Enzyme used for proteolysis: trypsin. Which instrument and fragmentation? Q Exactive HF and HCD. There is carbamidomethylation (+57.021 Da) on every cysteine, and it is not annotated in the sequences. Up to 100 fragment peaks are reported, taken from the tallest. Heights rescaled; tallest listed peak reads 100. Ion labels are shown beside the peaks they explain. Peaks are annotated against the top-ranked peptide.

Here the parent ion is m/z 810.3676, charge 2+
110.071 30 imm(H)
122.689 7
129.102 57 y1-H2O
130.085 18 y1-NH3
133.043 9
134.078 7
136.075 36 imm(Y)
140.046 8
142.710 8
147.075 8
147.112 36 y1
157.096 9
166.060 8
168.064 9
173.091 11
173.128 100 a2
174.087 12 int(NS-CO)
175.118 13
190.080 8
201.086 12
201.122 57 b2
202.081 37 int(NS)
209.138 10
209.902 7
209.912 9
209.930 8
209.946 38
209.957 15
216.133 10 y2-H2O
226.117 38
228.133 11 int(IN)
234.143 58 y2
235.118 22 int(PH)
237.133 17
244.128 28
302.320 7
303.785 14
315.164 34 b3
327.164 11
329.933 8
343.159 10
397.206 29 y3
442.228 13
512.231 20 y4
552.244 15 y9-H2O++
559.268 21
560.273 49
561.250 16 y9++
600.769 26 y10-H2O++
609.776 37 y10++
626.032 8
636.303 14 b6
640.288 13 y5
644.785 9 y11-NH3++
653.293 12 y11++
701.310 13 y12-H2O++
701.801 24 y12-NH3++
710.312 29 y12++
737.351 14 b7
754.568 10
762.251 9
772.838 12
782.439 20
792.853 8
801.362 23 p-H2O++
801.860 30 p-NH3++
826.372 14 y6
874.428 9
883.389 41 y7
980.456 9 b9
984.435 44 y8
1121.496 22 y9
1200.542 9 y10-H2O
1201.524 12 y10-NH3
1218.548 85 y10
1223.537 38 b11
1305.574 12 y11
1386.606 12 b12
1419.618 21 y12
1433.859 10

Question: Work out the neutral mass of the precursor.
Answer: 1618.721 Da. Working: subtract the proton mass 1.00728 from the m/z, then multiply by 2.

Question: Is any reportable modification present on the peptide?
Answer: The answer is no.

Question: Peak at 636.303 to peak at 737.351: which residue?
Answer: Observed difference: 101.048. Matching residue: threonine (T). Residue mass: 101.048.

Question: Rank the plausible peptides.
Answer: {"SINSPHTGWQDYSK": "very likely"}

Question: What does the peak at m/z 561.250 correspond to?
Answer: m/z 561.250 is identified as y9++, representing the last 9 residues (HTGWQDYSK), charge 2+.

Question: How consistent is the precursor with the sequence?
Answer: Theory gives m/z 810.3761; the error is then -10.5 ppm.

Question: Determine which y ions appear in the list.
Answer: y1, y2, y3, y4, y5, y6, y7, y8, y9, y10, y11 and y12.

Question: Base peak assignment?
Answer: The signal at m/z 173.128 corresponds to a2, namely the first 2 residues (SI), charge 1+, minus CO.